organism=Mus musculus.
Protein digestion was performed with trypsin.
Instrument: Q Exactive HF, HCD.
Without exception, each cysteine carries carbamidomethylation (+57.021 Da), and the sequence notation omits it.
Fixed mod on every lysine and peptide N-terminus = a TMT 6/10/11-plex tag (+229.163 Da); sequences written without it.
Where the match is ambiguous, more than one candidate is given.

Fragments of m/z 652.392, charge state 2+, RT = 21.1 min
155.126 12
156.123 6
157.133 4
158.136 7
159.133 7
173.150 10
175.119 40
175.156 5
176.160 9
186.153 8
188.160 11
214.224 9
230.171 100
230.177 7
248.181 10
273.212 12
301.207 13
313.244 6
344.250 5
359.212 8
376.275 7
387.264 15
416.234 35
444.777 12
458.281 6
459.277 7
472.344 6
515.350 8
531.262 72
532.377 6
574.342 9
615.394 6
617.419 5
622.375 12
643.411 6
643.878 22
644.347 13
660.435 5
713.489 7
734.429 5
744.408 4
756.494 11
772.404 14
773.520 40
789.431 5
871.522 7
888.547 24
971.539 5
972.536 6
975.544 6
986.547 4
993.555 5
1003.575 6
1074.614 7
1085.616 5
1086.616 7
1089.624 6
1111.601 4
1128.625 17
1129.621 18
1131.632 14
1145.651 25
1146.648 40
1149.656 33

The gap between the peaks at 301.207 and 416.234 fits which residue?
Taking the difference yields 115.027, in agreement with aspartate (D), residue mass 115.027.

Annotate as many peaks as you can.
230.171 is cleaved tag, 531.262 is b3, 773.520 is y4, 175.119 is y1, 416.234 is b2, 888.547 is y5, 643.878 is p-NH3^2, 387.264 is y4^2, 772.404 is b5, 301.207 is b1, 644.347 is b4, 273.212 is a1, 444.777 is y5^2, 756.494 is y4-NH3, 515.350 is y2-NH3, 871.522 is y5-NH3, 643.411 is y3-NH3, 1003.575 is y6, 532.377 is y2, 660.435 is y3, 986.547 is y6-NH3, 744.408 is a5

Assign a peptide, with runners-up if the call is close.
ADDIQKR (prob. 90%) / ADDLQKR (prob. 5%)
The I/L forms fit the peaks equally well.